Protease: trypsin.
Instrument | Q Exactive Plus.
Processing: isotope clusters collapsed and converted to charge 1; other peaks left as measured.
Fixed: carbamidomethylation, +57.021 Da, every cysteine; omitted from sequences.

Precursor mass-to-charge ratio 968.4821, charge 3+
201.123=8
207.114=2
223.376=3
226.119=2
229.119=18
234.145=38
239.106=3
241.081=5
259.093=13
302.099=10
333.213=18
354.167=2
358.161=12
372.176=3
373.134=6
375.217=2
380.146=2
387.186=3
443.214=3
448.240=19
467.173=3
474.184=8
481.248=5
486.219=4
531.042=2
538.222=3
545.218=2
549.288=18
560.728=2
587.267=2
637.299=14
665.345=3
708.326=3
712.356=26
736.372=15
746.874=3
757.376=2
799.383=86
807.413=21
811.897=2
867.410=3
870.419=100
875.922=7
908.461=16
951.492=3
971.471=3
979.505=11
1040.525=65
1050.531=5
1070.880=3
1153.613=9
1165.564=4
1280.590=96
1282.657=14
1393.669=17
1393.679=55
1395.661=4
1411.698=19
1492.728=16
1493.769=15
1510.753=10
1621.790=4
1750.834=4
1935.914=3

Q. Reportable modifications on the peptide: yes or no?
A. No modification to report.

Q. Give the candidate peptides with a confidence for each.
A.
1. AFRFDVATAADDIVEELAVASYTDVSK (firm)

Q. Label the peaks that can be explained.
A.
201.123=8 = int DI-CO
207.114=2 = ?
223.376=3 = ?
226.119=2 = ?
229.119=18 = int DI
234.145=38 = y2+
239.106=3 = ?
241.081=5 = int EE-H2O
259.093=13 = int EE
302.099=10 = int ADD
333.213=18 = y3+
354.167=2 = int EEL-H2O
358.161=12 = int VEE
372.176=3 = int EEL
373.134=6 = int AADD
375.217=2 = b3+
380.146=2 = int YTD
387.186=3 = int DVAT
443.214=3 = int DDIV
448.240=19 = y4+
467.173=3 = int SYTD
474.184=8 = ?
481.248=5 = b9-H2O++
486.219=4 = ?
531.042=2 = ?
538.222=3 = ?
545.218=2 = ?
549.288=18 = y5+
560.728=2 = ?
587.267=2 = ?
637.299=14 = b5+
665.345=3 = ?
708.326=3 = ?
712.356=26 = y6+
736.372=15 = b6+
746.874=3 = b14++
757.376=2 = ?
799.383=86 = y7+
807.413=21 = b7+
811.897=2 = ?
867.410=3 = b16-NH3++
870.419=100 = y8+
875.922=7 = b16++
908.461=16 = b8+
951.492=3 = y9-H2O+
971.471=3 = ?
979.505=11 = b9+
1040.525=65 = y10+
1050.531=5 = b10+
1070.880=3 = ?
1153.613=9 = y11+
1165.564=4 = b11+
1280.590=96 = b12+
1282.657=14 = y12+
1393.669=17 = ?
1393.679=55 = b13+
1395.661=4 = ?
1411.698=19 = y13+
1492.728=16 = b14+
1493.769=15 = ?
1510.753=10 = y14+
1621.790=4 = b15+
1750.834=4 = b16+
1935.914=3 = ?

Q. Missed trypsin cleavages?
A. Yes, 1: after R3.

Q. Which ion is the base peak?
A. m/z 870.419 represents y8+, namely the last 8 residues (ASYTDVSK), charge 1+.

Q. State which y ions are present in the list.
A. y2, y3, y4, y5, y6, y7, y8, y10, y11, y12, y13 and y14.

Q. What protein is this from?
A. ABC transporter-related RNase L inhibitor (NVIE_017610, A0A060HHF1), residues 332 to 358.